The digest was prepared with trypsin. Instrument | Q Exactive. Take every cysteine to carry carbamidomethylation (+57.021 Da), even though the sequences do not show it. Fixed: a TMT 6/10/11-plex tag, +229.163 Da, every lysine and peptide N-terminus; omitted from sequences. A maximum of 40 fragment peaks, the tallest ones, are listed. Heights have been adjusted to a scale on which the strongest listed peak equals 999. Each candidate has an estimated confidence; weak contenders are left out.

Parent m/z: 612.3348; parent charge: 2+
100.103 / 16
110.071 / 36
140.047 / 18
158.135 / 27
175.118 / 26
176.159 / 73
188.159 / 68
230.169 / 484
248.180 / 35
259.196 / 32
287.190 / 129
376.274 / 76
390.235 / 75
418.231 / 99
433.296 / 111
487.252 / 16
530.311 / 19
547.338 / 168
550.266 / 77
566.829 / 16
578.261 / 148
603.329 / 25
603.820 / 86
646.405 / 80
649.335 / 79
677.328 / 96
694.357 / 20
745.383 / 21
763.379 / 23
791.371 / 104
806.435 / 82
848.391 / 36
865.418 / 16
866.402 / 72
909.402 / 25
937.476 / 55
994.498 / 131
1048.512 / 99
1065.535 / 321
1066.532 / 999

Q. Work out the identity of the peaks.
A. y1+ = 376.274, y2+ = 433.296, y3+ = 547.338, y4+ = 646.405, y5+ = 806.435, y6+ = 937.476, b1+ = 287.190, b2+ = 418.231, b3+ = 578.261, b4+ = 677.328, b5+ = 791.371, b6+ = 848.391, y3-NH3+ = 530.311, a1+ = 259.196, a2+ = 390.235, a3+ = 550.266, a4+ = 649.335, a5+ = 763.379, precursor-H2O++ = 603.329, precursor-NH3++ = 603.820, intact tag = 230.169

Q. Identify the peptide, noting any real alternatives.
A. GMCVNGK, 99%

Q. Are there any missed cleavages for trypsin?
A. No site was missed.

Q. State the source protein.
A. Uncharacterized protein (NEMVEDRAFT_v1g11770, A7SBY8), residues 363 to 369.

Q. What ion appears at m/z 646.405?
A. m/z 646.405 is assigned as y4+, that is, the last 4 residues (VNGK), charge 1+.

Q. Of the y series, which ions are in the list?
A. y1, y2, y3, y4, y5 and y6.